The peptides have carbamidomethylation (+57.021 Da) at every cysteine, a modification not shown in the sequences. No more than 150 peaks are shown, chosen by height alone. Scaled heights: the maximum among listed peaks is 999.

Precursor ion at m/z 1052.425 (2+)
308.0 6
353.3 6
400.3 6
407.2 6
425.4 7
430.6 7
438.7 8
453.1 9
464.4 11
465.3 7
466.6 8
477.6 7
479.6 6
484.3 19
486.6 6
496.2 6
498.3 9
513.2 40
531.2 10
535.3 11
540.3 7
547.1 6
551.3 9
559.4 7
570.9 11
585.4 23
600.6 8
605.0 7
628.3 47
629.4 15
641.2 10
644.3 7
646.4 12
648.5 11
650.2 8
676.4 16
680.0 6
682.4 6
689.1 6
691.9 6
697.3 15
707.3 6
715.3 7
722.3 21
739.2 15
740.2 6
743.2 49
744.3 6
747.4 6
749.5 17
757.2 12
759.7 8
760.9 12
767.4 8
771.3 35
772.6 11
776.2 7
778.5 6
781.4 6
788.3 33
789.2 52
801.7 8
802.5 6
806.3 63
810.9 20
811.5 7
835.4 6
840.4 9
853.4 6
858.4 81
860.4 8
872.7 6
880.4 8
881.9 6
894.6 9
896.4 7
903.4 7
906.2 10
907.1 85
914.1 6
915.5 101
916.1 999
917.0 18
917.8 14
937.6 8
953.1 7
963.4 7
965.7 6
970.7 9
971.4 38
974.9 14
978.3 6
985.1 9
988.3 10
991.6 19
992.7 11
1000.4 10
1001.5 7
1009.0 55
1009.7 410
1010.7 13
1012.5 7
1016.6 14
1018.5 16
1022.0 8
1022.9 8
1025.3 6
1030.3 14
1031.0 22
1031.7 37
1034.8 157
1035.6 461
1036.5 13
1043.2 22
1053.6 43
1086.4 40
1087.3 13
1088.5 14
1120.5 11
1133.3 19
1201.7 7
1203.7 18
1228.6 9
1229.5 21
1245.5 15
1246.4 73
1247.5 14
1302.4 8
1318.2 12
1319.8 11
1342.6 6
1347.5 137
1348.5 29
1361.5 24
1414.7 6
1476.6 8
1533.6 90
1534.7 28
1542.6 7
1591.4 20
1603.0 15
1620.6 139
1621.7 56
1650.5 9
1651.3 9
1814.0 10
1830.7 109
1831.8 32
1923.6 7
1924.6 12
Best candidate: CIPISWTCDLDDDCGDR[+6.0201] 0.99
Modified residues: a heavy SILAC label on R17
Molecular formula: C78[13C]6H128N24O33S3
Share of listed intensity explained: 44%
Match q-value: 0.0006
Measured neutral mass: 2102.835 Da
Order not shown by the fragments: C1-I2, P3-I4, T7-C8, L10-D11, C14-R17
Fragment matches:
* 513.2 = y4
* 628.3 = y5
* 629.4 = y5 M+1
* 743.2 = y6
* 744.3 = y6 M+1
* 810.9 = y13^2+
* 858.4 = b7 or y7
* 907.1 = y15-H2O^2+
* 916.1 = y15^2+
* 971.4 = y8
* 1086.4 = y9
* 1087.3 = y9 M+1
* 1347.5 = y11
* 1348.5 = y11 M+1
* 1361.5 = b11
* 1533.6 = y12
* 1534.7 = y12 M+1
* 1620.6 = y13
* 1621.7 = y13 M+1
* 1830.7 = y15
* 1831.8 = y15 M+1

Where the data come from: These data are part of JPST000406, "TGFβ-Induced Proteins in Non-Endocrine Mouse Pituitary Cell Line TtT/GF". The biological material was derived from Mus musculus. Recorded for this sample: strain: TtT/GF; material: cultured cells; silac mix: vehicle (light) and TGFβ (heavy); fraction: fraction 1. Protease: trypsin. For these measurements the instrument was LTQ Orbitrap. Fragments were measured at unit resolution, so match them within 0.5 m/z.